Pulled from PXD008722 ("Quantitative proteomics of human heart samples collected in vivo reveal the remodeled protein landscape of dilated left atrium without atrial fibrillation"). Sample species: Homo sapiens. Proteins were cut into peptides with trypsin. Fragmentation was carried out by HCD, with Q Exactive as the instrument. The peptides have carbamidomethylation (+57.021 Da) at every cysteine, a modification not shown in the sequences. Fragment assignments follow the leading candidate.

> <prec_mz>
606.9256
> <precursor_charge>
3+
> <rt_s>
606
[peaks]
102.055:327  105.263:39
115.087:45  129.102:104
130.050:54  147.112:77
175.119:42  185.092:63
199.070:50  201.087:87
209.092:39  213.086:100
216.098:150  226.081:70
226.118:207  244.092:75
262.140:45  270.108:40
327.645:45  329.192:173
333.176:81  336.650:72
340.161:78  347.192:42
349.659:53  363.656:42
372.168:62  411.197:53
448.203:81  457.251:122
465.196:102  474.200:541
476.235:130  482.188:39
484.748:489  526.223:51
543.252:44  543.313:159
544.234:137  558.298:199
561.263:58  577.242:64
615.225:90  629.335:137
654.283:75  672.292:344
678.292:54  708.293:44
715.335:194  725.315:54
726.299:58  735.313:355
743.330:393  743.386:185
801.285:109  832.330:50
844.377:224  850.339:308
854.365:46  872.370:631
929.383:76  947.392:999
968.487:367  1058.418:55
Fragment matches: 947.39 is y9; 872.37 is b7; 474.20 is y9(2+); 743.33 is b6; 735.31 is y7; 672.29 is b5; 102.06 is a1; 850.34 is y8; 844.38 is a7; 715.34 is a6; 544.23 is b4; 129.10 is y1-18; 465.20 is y9-18(2+); 213.09 is int PD; 615.23 is int PDGTED; 201.09 is int AE; 448.20 is y4; 333.18 is y3; 147.11 is y1; 929.38 is y9-18; 654.28 is b5-18; 336.65 is b5(2+); 577.24 is y5; 185.09 is int PD-28; 372.17 is b6(2+); 726.30 is b6-17; 1058.42 is y10-18; 678.29 is y6; 725.32 is b6-18; 526.22 is b4-18; 832.33 is y8-18; 854.37 is b7-18; 262.14 is y2; 327.65 is b5-18(2+); 543.25 is int REEQ; 363.66 is b6-17(2+); 270.11 is int PDG
Sequences that fit: {"Q(+0.98)REEQAEPDGTEDADK": "very likely, 90%", "QREEQ(+0.98)AEPDGTEDADK": "long shot, 5%"}
Same sequence; the site is what is uncertain.
Precursor mass error: -0.1 ppm; Intensity explained: 66%; Bonds covered: 12 of 15; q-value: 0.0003; Source protein: Myosin-6 (MYH6, P13533); Protein positions: 369-384; Taxon: Homo sapiens; Order not fixed by the main ion series: Q1-E4